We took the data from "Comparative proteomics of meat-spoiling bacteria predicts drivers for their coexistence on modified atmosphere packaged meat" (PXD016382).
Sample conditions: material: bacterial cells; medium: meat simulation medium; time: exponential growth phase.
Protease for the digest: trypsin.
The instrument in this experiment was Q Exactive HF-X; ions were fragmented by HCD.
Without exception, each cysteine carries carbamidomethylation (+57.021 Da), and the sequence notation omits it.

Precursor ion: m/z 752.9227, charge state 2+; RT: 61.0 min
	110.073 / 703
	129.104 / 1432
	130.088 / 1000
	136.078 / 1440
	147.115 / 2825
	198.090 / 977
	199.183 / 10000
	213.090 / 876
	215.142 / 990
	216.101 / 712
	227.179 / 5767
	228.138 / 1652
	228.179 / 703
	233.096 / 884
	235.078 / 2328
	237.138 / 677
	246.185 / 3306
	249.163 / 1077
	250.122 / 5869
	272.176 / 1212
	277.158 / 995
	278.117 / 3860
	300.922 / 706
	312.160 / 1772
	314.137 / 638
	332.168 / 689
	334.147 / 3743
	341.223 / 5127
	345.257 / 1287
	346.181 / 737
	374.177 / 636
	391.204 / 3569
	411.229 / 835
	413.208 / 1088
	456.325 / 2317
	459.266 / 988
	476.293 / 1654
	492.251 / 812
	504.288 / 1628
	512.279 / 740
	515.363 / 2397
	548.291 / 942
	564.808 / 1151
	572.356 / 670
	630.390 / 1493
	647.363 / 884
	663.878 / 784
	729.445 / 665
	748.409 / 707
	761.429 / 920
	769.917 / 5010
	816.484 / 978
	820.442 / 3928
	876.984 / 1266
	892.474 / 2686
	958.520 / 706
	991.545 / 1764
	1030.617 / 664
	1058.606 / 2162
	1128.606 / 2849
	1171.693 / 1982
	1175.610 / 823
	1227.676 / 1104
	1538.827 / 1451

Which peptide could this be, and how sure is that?
M(ox)SVLSELCLPLVK (very strong)

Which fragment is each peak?
147.115 [y1 +K], 246.185 [y2 +V], 456.325 [y4 +PL], 729.445 [y6 +CL], 1058.606 [y9 +SEL], 1171.693 [y10 +L], 235.078 [b2 +M(ox)S], 334.147 [b3 +V], 129.104 [y1-H2O], 130.088 [y1-NH3]